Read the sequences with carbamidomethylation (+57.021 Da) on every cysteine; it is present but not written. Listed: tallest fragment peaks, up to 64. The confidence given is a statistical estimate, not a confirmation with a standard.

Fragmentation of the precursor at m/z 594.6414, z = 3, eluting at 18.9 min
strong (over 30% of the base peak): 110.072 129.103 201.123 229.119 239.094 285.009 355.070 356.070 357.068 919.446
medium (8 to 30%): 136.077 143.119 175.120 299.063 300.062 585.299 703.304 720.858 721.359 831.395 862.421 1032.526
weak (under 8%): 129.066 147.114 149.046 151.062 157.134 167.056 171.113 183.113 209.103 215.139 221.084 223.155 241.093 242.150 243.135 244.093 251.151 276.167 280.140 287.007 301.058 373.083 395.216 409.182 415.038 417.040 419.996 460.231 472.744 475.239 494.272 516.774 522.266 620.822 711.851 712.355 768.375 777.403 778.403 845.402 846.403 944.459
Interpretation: DLIEAAHLGPGGTHHTR, probability 99%
Calculated monoisotopic mass: 1780.8969 Da; Precursor error: +3.1 ppm; Share of listed intensity explained: 37%; Bond coverage: 9 of 16; Source protein: Zinc finger and BTB domain-containing protein 11 (ZBTB11, O95625); Location: 73-89; Taxon: Homo sapiens; Neutral mass: 1780.902 Da; Residues whose order the peaks leave open: D1-L2, E4-A5, P10-H15
Explained peaks: 201.123 is a2, 229.119 is b2, 110.072 is imm. H, 919.446 is y9, 1032.526 is y10, 175.120 is y1, 721.359 is y14++ isotope, 862.421 is y8, 585.299 is y11++, 720.858 is y14++, 460.231 is y9++, 395.216 is y3-H2O, 516.774 is y10++, 846.403 is y8-NH3 isotope, 712.355 is y14-NH3++, 276.167 is y2, 845.402 is y8-NH3, 409.182 is internal EAAH, 711.851 is y14-H2O++, 620.822 is y12++, 777.403 is y15++, 280.140 is internal AAH

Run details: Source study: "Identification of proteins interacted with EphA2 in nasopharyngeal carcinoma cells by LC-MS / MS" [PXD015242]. Origin (species): Homo sapiens. The peptides come from proteins digested with trypsin. MS2 spectra: HCD, acquired on Q Exactive.